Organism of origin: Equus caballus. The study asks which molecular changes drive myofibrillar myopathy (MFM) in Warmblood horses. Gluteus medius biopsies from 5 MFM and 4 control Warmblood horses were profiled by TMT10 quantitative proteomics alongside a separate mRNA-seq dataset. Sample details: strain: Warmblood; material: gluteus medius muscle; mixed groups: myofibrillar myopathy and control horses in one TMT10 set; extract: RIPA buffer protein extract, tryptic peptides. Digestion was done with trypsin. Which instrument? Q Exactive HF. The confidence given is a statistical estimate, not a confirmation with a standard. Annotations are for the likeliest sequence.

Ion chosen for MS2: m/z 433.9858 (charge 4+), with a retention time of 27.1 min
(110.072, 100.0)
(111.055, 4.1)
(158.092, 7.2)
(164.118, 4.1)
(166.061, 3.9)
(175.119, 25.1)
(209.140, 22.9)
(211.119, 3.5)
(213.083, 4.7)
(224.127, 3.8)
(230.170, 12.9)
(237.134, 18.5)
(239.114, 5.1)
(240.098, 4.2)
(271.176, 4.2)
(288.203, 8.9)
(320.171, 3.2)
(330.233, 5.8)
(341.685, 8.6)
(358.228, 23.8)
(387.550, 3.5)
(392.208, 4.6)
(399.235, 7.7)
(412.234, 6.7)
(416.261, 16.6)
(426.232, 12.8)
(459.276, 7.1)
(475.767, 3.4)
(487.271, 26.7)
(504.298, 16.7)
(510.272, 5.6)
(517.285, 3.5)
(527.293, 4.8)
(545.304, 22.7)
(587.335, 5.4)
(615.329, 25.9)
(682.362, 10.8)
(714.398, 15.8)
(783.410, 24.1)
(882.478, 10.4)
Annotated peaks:
  110.072 Imm-H
  158.092 y1-NH3
  175.119 y1
  209.140 internal-VH-CO
  211.119 internal-TH-CO
  230.170 cleaved tag
  237.134 internal-VH
  239.114 internal-TH
  271.176 y2-NH3
  288.203 y2
  330.233 a1
  341.685 y5²⁺
  358.228 b1
  392.208 y6²⁺
  399.235 y3-NH3
  416.261 y3
  426.232 b5²⁺
  459.276 a2
  475.767 b6²⁺
  487.271 b2
  510.272 y8²⁺
  517.285 b7-H2O²⁺
  527.293 y4-H2O
  545.304 y4
  587.335 a3
  615.329 b3
  682.362 y5
  714.398 b4
  783.410 y6
  882.478 y7
Peptide matches:
1. [TMT6plex]-QEQVHVTHEQIR 99%
Chemical formula: C71[13C]4H122N23[15N]O23; Monoisotopic mass: 1731.9219 Da; Backbone bonds with an ion: 11 of 11; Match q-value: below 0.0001; Protein: Titin (TTN, A0A5F5PKC5); Position in protein: 498-509; Protein's organism: Equus caballus; Order not fixed by the main ion series: none